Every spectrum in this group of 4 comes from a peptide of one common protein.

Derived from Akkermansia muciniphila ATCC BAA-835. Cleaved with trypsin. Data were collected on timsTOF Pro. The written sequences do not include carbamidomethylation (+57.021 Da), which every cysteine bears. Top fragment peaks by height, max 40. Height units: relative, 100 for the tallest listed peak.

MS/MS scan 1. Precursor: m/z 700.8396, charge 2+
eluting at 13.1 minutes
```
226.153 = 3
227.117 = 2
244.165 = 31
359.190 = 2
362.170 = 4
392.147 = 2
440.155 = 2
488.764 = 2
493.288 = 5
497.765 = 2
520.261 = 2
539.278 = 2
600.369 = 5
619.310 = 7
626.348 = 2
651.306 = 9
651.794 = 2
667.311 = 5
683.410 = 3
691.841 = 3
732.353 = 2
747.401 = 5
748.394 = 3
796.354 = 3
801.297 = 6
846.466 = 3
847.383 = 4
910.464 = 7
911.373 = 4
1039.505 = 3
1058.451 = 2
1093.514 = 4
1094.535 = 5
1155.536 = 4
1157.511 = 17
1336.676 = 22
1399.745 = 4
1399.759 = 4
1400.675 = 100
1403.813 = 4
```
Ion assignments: 244.165 (y2 +PK), 359.190 (y3 +D), 600.369 (y5 +LK), 747.401 (y6 +M(+15.99)), 910.464 (y7 +Y), 1039.505 (y8 +E), 520.261 (y8(2+)), 651.306 (y10(2+) +FD), 362.170 (b3 +VFD), 1157.511 (b9), 226.153 (y2-H2O), 846.466 (y7-CH4SO), 1093.514 (b9-CH4SO), 1400.675 (precursor)
Best hit: VFDEYM(+15.99)LKDPK, very high, 99%

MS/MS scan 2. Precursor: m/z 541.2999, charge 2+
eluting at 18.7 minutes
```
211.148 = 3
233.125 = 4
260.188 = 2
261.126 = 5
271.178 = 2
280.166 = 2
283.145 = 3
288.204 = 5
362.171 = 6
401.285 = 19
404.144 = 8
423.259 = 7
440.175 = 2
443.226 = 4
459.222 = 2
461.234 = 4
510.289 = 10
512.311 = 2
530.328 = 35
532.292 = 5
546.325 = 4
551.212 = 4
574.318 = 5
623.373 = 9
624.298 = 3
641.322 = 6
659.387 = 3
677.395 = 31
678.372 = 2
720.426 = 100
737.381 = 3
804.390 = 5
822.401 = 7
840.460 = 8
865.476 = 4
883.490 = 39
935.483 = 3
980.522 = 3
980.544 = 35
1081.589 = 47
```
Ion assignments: 423.259 (y3 +YLK), 510.289 (y4 +S), 623.373 (y5 +L), 720.426 (y6 +P), 883.490 (y7 +Y), 980.544 (y8 +P), 362.171 (b3 +TPY), 459.222 (b4 +P), 822.401 (b7 +LSY), 935.483 (b8 +L), 865.476 (y7-H2O), 641.322 (b6-H2O), 804.390 (b7-H2O), 532.292 (precursor-H2O(2+)), 1081.589 (precursor), 574.318 (internal PLSYL)
Best hit: TPYPLSYLK, very high, 99%

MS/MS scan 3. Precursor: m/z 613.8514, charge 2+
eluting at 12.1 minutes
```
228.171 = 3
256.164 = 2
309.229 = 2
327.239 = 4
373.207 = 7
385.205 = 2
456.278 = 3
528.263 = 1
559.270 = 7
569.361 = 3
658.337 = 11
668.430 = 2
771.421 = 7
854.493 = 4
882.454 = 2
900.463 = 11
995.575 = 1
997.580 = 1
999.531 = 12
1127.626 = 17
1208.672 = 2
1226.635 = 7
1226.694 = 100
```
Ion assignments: 373.207 (y3 +PEK), 559.270 (y5 +GE), 658.337 (y6 +V), 771.421 (y7 +I), 900.463 (y8 +E), 999.531 (y9 +V), 1127.626 (y10 +K), 228.171 (b2 +VK), 327.239 (b3 +V), 456.278 (b4 +E), 569.361 (b5 +I), 668.430 (b6 +V), 854.493 (b8 +GE), 882.454 (y8-H2O), 309.229 (b3-H2O), 1226.694 (precursor)
Best hit: VKVEIVGEPEK, very high, 99%

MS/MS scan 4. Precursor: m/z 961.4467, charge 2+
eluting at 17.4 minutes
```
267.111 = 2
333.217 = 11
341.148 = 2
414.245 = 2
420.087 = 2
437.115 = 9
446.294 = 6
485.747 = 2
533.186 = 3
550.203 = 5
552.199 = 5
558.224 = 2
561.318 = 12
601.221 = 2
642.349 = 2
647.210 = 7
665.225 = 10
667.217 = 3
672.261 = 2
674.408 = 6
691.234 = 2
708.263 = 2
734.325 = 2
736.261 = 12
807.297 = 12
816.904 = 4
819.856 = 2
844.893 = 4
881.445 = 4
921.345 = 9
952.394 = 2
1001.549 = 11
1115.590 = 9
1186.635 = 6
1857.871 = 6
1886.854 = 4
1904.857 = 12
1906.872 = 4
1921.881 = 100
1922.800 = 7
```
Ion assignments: 333.217 (y3 +VSK), 446.294 (y4 +L), 561.318 (y5 +D), 674.408 (y6 +I), 1001.549 (y9 +PET), 1115.590 (y10 +N), 1186.635 (y11 +A), 816.904 (y15(2+)), 881.445 (y16(2+) +E), 437.115 (b3 +CEM(+15.99)), 550.203 (b4 +L), 665.225 (b5 +D), 736.261 (b6 +A), 807.297 (b7 +A), 921.345 (b8 +N), 647.210 (b5-H2O), 672.261 (b6-CH4SO), 708.263 (a6), 1921.881 (precursor), 341.148 (internal NPE)
Best hit: CEM(+15.99)LDAANPETIDLVSK, very high, 99%

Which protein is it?
Beta-hexosaminidase Amuc_2136 (Amuc_2136, B2UPR7).

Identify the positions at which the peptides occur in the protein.
TPYPLSYLK (244-252), CEMLDAANPETIDLVSK (368-384), VFDEYMLKDPK (385-395), VKVEIVGEPEK (683-693).

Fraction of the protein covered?
48/756 residues (6%).